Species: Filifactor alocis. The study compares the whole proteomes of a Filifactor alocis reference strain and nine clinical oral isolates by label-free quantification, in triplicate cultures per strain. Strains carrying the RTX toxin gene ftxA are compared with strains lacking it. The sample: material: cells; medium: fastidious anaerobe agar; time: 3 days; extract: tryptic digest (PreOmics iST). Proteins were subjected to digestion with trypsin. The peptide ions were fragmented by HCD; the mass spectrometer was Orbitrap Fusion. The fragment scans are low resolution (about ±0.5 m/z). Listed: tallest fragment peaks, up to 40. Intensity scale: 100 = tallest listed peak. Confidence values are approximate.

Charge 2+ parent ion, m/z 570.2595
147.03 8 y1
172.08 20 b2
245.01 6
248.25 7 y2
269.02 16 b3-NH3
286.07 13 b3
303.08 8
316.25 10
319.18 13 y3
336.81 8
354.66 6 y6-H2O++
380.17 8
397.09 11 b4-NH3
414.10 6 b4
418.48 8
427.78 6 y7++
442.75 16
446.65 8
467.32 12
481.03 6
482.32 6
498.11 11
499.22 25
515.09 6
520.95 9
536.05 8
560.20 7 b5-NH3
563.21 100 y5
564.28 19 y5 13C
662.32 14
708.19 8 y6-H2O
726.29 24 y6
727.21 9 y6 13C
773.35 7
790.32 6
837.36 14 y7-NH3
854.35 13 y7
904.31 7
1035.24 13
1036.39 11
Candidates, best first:
1. NGNQYPM(ox)ATK | 0.99
Mods: oxidation on M7
Elemental formula: C47H74N14O17S
Mass error: -2.9 ppm
Explained intensity: 58%
Cleavages seen: 7 of 9
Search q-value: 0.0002
Species: Filifactor alocis
Neutral mass: 1138.504 Da
Order not fixed by the main ion series: N1-G2, P6-M7